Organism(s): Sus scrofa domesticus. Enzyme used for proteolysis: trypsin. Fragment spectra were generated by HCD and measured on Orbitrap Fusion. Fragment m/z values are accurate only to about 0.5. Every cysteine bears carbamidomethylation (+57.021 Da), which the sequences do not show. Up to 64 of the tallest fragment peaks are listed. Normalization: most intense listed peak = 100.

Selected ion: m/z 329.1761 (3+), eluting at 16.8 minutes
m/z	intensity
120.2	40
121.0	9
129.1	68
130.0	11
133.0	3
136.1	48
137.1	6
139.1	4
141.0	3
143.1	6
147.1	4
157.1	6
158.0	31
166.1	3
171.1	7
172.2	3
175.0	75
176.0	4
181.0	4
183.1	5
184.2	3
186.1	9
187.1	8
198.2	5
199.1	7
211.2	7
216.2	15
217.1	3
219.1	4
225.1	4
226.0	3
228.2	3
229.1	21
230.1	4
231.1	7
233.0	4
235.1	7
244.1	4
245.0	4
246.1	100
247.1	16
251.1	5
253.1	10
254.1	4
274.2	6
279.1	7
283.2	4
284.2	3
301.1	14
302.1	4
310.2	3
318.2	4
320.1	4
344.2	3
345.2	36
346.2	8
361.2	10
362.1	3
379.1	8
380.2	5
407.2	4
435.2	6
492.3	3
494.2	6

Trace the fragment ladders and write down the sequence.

For precursor m/z 329.1761 and charge 3+: neutral mass 984.506 Da.

From a start of water plus a proton (19.018), the y ions read from the C-terminal end:
y1 175.0: +156.0 = R
y2 246.1: +71.1 = A
y3 345.2: +99.1 = V
y4 492.3: +147.1 = F
MH+ exceeds the last y ion by 493.2, corresponding to a stretch that the mass alone does not identify

b series, N-terminal end first, starting from the mass of a proton (1.007):
b2 216.2: +215.2 = a gap that may be K/Q + S, or N + T (this step gives no order)
b3 379.1: +162.9 = Y
b4 494.2: +115.1 = D

What the steps support is <215.2>YDFVAR; they leave the rest open.

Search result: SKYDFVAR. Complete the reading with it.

SK weighs 215.127, for the gap of 215.2.
Total: 984.503 Da calculated, 984.506 Da from the precursor.

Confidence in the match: 99%
Peak annotations:
Imm-F	120.2
Imm-Y	136.1
y1-NH3	158.0
y1	175.0
b2	216.2
y2-NH3	229.1
y2	246.1
y3	345.2
b3-H2O	361.2
b3	379.1
y4	492.3
b4	494.2